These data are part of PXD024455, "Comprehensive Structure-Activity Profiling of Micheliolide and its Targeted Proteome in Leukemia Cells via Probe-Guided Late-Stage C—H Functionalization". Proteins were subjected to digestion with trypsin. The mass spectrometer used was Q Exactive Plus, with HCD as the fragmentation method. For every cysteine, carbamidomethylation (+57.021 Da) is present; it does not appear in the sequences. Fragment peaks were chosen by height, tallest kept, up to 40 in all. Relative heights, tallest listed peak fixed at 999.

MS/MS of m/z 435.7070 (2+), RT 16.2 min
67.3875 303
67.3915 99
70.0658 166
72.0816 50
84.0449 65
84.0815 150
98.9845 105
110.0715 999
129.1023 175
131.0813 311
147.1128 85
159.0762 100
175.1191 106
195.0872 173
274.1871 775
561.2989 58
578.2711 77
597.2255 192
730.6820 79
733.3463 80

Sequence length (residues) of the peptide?
Number of residues: 8.

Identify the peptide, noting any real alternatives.
  HGDATDVR: high, 99%

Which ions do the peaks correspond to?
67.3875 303 unassigned
67.3915 99 unassigned
70.0658 166 unassigned
72.0816 50 imm(V)
84.0449 65 unassigned
84.0815 150 unassigned
98.9845 105 unassigned
110.0715 999 imm(H)
129.1023 175 unassigned
131.0813 311 unassigned
147.1128 85 unassigned
159.0762 100 unassigned
175.1191 106 y_1
195.0872 173 b_2
274.1871 775 y_2
561.2989 58 y_5
578.2711 77 unassigned
597.2255 192 b_6
730.6820 79 unassigned
733.3463 80 y_7

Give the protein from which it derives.
Focal adhesion kinase 1 (PTK2, Q05397), residues 58 to 65.

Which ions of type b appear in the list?
b2 and b6.